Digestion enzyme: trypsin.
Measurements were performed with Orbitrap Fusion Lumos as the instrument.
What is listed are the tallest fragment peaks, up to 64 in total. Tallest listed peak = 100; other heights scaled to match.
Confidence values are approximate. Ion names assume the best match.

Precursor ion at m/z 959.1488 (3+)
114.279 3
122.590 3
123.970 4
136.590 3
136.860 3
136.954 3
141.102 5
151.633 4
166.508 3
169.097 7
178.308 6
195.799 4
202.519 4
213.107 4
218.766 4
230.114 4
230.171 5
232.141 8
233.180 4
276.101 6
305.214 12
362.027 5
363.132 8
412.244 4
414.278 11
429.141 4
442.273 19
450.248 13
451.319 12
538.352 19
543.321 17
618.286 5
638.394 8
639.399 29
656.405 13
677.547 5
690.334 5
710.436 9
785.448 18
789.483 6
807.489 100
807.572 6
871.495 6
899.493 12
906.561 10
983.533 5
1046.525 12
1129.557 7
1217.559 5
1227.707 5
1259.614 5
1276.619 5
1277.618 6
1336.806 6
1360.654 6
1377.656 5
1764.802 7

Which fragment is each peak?
- y1 +K[TMTpro], 451.319
- y2 +S, 538.352
- y3 +T, 639.399
- y4 +A, 710.436
- y5 +P, 807.489
- y6 +V, 906.561
- b1 +[TMTpro]-H, 442.273
- b2 +T, 543.321
- b3 +I, 656.405
- b4 +E, 785.448
- b5 +N, 899.493
- b5++, 450.248
- b6 +M[Oxidation], 1046.525
- b8 +TE, 1276.619
- b9 +T, 1377.656
- y5-H2O, 789.483
- b3-H2O, 638.394
- b7-H2O, 1129.557
- a1, 414.278
- a5, 871.495
- int. PA-CO, 141.102
- int. PA, 169.097
- int. QT, 230.114
- int. M[Oxidation]Q, 276.101
- int. NM[Oxidation]T, 363.132
- intact tag, 305.214
- b8 13C, 1277.618

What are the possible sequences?
[TMTpro]-HTIENM[Oxidation]TETSM[Oxidation]QTEVPATSK[TMTpro]
P(correct): 99%
Also possible: none

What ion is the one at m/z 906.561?
Assignment for m/z 906.561: y6, i.e. the last 6 residues (VPATSK), charge 1+.